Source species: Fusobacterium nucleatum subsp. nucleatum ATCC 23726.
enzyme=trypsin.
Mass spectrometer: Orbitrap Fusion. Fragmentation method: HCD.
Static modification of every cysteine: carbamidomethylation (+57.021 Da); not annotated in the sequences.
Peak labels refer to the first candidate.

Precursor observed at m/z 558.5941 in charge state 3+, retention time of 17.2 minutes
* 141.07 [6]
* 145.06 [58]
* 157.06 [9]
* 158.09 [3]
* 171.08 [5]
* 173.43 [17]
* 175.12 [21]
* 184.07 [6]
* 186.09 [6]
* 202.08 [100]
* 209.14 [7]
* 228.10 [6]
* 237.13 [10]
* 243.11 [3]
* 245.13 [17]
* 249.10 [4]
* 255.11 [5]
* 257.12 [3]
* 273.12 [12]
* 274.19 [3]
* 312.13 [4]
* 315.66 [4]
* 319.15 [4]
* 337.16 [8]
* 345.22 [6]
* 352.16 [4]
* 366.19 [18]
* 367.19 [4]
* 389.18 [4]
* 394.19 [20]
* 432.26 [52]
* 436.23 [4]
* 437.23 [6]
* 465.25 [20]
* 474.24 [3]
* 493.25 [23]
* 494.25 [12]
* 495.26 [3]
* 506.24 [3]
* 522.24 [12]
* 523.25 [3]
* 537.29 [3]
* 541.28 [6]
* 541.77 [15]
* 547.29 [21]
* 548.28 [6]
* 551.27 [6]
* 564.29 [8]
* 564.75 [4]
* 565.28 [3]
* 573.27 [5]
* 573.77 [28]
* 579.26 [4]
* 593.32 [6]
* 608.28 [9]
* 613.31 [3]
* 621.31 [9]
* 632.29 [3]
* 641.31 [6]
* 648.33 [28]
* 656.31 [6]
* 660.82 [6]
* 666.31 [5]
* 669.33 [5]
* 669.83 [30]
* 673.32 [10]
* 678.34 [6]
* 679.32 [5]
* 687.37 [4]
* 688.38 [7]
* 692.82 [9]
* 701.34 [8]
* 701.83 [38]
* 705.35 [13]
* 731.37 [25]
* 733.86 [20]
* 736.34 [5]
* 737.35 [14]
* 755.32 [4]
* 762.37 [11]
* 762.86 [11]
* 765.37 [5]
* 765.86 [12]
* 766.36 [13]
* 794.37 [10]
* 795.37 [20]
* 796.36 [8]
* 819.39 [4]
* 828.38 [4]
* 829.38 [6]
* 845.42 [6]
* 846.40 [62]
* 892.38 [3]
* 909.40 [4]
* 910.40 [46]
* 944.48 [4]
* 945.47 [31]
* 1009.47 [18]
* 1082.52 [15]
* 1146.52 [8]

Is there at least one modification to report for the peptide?
Yes. To be listed: oxidation on M11.

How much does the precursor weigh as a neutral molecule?
Computed: 1672.760 Da. Method: (m/z − 1.00728) × 3.

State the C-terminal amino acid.
Arginine, R.

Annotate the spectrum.
175.12 = y1 | 274.19 = y2 | 345.22 = y3 | 432.26 = y4 | 547.29 = y5 | 648.33 = y6 | 795.37 = y7 | 909.40 = y8 | 573.27 = y10²⁺ | 666.31 = b8 | 765.37 = b9 | 158.09 = y1-NH3 | 315.66 = y6-H2O²⁺ | 731.37 = y7-CH4SO | 389.18 = y7-H2O²⁺ | 845.42 = y8-CH4SO | 892.38 = y8-NH3 | 944.48 = y9-CH4SO | 541.28 = y10-CH4SO²⁺ | 141.07 = b2-H2O

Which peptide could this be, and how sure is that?
ASGAGGQHVNM[Oxidation]TDSAVR (prob. 0.95)

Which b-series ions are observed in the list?
b8 and b9.

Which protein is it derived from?
Peptide chain release factor 2 (prfB, D5RCA2), residues 186 to 202.

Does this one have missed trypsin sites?
Missed cleavages: none.